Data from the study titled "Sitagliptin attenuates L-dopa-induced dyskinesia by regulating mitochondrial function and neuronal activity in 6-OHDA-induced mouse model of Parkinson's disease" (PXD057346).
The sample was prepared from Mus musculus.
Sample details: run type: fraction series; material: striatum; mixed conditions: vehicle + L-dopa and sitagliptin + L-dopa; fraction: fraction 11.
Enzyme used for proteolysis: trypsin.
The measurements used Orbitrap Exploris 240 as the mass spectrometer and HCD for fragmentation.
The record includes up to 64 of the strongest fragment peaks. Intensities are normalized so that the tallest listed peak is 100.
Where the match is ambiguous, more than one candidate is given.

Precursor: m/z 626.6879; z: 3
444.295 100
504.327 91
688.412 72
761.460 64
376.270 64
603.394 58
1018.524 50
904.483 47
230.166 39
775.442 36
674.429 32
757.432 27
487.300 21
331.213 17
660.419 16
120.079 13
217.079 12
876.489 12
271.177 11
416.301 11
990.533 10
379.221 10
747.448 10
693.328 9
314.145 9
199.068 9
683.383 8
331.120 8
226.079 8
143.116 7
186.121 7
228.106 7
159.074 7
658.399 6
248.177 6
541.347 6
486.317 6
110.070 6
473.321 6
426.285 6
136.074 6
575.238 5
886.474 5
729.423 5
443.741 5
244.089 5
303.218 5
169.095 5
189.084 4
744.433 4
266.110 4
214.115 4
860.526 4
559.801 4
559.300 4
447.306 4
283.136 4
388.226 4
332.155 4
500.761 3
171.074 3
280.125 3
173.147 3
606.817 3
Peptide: [TMT6plex]-TLPFSENVSAVQK[TMT6plex]
Conf.: 0.99
Mods: a TMT 6/10/11-plex tag on the N-terminus and a TMT 6/10/11-plex tag on K13 | Molecular formula: C79[13C]8H142N18[15N]2O25 | Calculated mass: 1877.0664 Da | Error: -13.1 ppm | Explained intensity: 87% | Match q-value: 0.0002 | Protein match: Serine/threonine-protein kinase N2 (Pkn2, Q8BWW9) | Protein positions: 21-33 | Organism: Mus musculus | Observed mass: 1877.042 Da
Peak labels:
376.270,y1
504.327,y2
603.394,y3
674.429,y4
761.460,y5
860.526,y6
331.213,b1
444.295,b2
541.347,b3
688.412,b4
775.442,b5
904.483,b6
1018.524,b7
486.317,y2-H2O
487.300,y2-NH3
744.433,y5-NH3
426.285,b2-H2O
757.432,b5-H2O
886.474,b6-H2O
303.218,a1
416.301,a2
660.419,a4
747.448,a5
876.489,a6
990.533,a7
159.074,internal-SA
186.121,internal-NV-CO
189.084,internal-SE-CO
199.068,internal-SE-H2O
214.115,internal-NV
217.079,internal-SE
226.079,internal-EN-H2O
244.089,internal-EN
314.145,internal-PFS-H2O
331.120,internal-SEN
332.155,internal-PFS
575.238,internal-PFSEN
120.079,imm(F)
230.166,whole tag